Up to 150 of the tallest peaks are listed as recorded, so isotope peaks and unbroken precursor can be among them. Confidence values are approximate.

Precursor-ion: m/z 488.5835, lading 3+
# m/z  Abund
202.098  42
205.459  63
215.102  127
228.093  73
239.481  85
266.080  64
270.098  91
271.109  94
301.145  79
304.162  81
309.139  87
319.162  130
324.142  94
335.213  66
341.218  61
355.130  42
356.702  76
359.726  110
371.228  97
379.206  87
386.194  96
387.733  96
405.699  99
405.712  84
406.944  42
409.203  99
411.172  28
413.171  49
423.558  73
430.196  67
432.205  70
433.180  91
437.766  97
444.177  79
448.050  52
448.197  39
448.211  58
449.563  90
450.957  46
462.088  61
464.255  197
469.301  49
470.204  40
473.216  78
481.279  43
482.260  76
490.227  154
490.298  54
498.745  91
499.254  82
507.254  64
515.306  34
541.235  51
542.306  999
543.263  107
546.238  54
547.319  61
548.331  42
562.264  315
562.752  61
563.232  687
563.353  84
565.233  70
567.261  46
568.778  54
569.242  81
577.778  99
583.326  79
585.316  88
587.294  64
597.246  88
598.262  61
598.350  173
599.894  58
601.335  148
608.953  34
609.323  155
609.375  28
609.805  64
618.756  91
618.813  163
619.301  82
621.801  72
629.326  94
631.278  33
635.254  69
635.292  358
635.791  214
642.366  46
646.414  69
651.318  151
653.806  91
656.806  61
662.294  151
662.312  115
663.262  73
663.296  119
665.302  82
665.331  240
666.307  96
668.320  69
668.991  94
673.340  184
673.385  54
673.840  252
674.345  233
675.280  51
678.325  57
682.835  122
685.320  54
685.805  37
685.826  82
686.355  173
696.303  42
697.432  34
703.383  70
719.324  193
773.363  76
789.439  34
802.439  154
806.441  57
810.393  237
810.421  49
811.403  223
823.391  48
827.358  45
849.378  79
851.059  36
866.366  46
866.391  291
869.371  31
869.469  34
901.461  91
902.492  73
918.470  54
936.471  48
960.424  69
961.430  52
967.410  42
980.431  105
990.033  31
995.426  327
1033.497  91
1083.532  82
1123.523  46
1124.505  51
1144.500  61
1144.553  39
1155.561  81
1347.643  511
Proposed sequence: VQLKEFGVDEN(+0.98)GK (good)
Modified residues: deamidation on N11 | Chemical formula: C64H102N16O23 | Calculated mass: 1462.7304 Da | Mass error: -1.2 ppm | Bonds covered: 10 of 12 | Observed mass: 1462.729 Da | Stretches of unproven order: N11-K13
Ions assigned: 319.162 y3 | 341.218 b3 | 371.228 internal LKE | 430.196 y4-H2O | 448.211 y4 | 562.264 y10²⁺ | 563.232 y5 | 598.350 b5 | 609.805 y11-H2O²⁺ | 618.813 y11²⁺ | 621.801 b11-H2O²⁺ | 662.294 y6 | 663.296 y6+i | 673.840 y12-H2O²⁺ | 674.345 y12-H2O²⁺+i | 682.835 y12²⁺ | 719.324 y7 | 802.439 b7 | 849.378 y8-NH3 | 866.391 y8 | 995.426 y9 | 1123.523 y10 | 1347.643 y12-NH3

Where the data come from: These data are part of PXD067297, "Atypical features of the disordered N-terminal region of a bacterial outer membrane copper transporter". Material from Caulobacter vibrioides NA1000 was analysed. Recorded for this sample: strain: NA1000; medium: PYE. Enzymatic digestion was performed using trypsin. Which instrument? timsTOF Pro.